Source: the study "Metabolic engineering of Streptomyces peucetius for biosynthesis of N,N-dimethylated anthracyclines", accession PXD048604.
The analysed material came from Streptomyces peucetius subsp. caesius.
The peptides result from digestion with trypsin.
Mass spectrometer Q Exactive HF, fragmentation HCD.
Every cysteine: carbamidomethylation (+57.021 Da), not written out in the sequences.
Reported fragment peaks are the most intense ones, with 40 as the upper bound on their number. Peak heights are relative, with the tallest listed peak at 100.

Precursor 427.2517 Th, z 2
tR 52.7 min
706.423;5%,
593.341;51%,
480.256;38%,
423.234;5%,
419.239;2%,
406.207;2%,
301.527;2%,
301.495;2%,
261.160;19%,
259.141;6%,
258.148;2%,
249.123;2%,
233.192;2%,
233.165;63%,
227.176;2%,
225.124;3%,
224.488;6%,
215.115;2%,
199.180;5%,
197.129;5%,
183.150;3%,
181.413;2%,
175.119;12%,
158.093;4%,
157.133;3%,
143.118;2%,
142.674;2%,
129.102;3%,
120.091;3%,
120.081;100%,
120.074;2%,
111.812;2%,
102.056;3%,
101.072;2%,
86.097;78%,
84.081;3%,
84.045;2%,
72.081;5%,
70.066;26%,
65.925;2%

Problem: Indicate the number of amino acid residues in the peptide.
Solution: Number of residues: 7.

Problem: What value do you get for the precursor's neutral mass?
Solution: Take the m/z, subtract 1.00728, multiply what remains by 2, and you get 852.489 Da.

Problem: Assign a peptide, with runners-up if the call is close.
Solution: FLLGFTR
Certainty: confident, 99%

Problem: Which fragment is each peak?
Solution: Imm-F 120.081, Imm-L/I 86.097, a(2)+ 233.165, y(5)+ 593.341, y(4)+ 480.256, b(2)+ 261.160, y(1)+ 175.119, y(2)-NH3+ 259.141, y(3)+ 423.234, LL-CO internal 199.180, y(6)+ 706.423, y(1)-NH3+ 158.093, LL internal 227.176, FT internal 249.123, y(3)-NH3+ 406.207

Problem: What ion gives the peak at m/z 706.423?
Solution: The signal at m/z 706.423 corresponds to y(6)+, namely the last 6 residues (LLGFTR), charge 1+.

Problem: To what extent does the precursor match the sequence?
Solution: By calculation the m/z is 427.2502, which means an error of +3.6 ppm.

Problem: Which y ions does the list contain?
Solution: y1, y3, y4, y5 and y6.

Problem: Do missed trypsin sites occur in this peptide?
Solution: There are none.